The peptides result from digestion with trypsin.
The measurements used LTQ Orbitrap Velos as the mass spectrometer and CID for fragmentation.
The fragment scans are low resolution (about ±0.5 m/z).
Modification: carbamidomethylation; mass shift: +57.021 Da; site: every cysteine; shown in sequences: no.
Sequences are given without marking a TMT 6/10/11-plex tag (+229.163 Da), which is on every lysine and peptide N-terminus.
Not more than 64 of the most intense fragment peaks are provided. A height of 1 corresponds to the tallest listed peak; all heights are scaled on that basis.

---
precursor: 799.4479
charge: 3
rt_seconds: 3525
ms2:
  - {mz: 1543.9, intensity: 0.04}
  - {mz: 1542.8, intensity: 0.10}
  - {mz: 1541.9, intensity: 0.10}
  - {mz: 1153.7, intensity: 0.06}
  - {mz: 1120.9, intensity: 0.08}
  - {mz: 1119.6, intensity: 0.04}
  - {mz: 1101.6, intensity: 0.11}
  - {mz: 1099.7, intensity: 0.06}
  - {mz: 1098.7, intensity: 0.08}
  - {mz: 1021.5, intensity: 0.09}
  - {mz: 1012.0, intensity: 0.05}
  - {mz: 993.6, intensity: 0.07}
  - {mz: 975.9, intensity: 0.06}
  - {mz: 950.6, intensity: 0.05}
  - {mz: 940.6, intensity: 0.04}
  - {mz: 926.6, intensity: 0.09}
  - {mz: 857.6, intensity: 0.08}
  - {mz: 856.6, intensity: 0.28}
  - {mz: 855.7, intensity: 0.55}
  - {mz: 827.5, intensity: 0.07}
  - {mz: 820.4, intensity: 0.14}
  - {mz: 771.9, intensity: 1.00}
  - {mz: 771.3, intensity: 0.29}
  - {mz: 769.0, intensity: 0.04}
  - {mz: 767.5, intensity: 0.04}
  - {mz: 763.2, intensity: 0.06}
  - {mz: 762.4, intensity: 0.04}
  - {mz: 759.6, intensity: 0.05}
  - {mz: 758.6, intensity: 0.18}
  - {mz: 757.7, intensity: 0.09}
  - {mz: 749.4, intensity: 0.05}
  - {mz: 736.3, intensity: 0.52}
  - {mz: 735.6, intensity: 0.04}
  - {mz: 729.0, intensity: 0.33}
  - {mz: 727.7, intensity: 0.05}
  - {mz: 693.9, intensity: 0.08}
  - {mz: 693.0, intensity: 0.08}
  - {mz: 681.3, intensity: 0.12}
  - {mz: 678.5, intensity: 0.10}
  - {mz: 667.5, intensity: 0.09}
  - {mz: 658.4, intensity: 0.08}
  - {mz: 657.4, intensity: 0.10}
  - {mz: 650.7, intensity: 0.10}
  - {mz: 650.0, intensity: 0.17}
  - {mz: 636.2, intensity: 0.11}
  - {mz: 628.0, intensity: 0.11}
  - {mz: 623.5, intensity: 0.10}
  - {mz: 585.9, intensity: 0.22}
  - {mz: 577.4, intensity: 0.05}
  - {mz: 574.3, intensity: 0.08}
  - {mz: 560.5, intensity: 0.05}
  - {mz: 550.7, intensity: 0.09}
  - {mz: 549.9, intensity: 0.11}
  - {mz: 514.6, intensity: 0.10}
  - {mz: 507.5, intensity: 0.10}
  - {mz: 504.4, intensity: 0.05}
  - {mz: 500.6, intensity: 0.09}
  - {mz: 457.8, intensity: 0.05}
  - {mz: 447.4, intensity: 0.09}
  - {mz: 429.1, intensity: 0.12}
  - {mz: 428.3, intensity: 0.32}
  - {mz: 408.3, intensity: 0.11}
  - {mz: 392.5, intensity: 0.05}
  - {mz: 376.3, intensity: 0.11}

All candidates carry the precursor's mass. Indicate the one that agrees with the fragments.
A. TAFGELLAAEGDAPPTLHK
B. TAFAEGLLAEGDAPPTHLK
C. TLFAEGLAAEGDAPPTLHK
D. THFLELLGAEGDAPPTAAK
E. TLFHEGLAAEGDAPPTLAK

E

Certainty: confident
Peak identities: {"376.3": "y1", "428.3": "y6^2+", "447.4": "y2", "457.8": "b6^2+", "514.6": "b7^2+", "549.9": "y9^2+ or b8^2+", "560.5": "y3", "650.0": "b10^2+ or y11^2+", "678.5": "b11^2+", "736.3": "b12^2+", "758.6": "y5", "759.6": "y5 13C", "820.4": "b14^2+", "855.7": "y6", "856.6": "y6 13C", "926.6": "y7", "975.9": "b17^2+", "1541.9": "b13", "1542.8": "b13 13C"}